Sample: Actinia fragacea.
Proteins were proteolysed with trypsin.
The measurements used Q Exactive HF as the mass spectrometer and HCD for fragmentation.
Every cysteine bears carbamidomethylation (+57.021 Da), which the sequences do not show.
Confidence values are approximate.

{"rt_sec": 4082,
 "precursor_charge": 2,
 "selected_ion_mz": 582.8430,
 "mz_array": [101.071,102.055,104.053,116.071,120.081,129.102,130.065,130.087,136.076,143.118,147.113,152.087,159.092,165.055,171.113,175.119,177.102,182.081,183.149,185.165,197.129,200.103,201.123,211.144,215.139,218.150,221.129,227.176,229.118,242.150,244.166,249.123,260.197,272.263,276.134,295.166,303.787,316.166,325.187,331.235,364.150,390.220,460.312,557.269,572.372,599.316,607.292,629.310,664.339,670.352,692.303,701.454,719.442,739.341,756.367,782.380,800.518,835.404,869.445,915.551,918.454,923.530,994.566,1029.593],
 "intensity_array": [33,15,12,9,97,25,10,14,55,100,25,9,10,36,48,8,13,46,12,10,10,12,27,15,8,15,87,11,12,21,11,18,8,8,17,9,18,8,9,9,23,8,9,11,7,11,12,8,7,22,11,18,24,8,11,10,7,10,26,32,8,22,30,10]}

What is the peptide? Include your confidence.
AVAGFFQILAK
Reliability: very high, 99%

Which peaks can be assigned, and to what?
101.071 Imm-Q; 120.081 Imm-F; 129.102 y1-H2O; 130.087 y1-NH3; 143.118 a2; 147.113 y1; 171.113 b2; 201.123 y2-NH3; 218.150 y2; 242.150 b3; 276.134 internal-AGF; 331.235 y3; 572.372 y5; 719.442 y6; 923.530 y8; 994.566 y9

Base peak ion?
The annotation at m/z 143.118 is a2, which stands for the first 2 residues (AV), charge 1+, minus CO.